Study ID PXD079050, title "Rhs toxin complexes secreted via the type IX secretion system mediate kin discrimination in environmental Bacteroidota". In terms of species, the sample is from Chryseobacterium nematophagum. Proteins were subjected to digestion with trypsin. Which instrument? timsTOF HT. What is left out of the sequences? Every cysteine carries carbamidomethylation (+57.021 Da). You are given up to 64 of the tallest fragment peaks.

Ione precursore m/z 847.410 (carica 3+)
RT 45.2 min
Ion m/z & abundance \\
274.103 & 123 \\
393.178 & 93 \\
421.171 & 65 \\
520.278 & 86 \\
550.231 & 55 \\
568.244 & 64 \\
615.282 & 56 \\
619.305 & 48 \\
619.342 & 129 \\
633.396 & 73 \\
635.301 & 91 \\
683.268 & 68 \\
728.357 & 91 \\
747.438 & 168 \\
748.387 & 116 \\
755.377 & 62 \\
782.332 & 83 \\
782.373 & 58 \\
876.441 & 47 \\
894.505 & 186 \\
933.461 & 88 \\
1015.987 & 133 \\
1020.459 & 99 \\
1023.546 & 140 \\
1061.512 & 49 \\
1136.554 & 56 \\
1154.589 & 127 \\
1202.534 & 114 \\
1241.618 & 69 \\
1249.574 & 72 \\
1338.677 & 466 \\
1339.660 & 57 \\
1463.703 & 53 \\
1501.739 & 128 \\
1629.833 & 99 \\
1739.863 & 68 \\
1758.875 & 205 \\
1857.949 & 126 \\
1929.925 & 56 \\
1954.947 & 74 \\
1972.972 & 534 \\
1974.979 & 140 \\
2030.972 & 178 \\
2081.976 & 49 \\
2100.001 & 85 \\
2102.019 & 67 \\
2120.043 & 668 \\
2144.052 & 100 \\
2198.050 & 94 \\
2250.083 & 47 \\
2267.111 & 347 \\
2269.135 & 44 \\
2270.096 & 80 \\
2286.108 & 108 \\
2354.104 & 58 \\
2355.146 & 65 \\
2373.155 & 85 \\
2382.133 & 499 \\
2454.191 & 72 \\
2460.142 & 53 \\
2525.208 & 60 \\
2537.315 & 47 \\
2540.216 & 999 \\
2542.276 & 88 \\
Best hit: SADFFDVEKYPSMEFNSASIKK [99%]
Theoretical neutral mass: 2539.1941 Da
Explained intensity: 67%
Bond coverage: 15 of 21
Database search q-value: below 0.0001
Source protein: Polyisoprenoid-binding protein (D1632_16935, A0A3M7L5X8)
Position in protein: 89-110
Observed mass: 2539.208 Da
Order taken from the database: S1-A2, S17-K22
Fragment ions:
  274.103 b3
  393.178 a4
  421.171 b4
  520.278 int. VEKY
  550.231 b5-H2O
  568.244 b5
  633.396 y6
  683.268 b6
  747.438 y7
  782.332 b7
  894.505 y8
  1023.546 y9
  1154.589 y10
  1202.534 b10
  1241.618 y11
  1338.677 y12
  1501.739 y13
  1629.833 y14
  1758.875 y15
  1857.949 y16
  1954.947 y17-H2O
  1972.972 y17
  2102.019 y18-H2O
  2120.043 y18
  2250.083 y19-NH3
  2267.111 y19
  2382.133 y20
  2540.216 precursor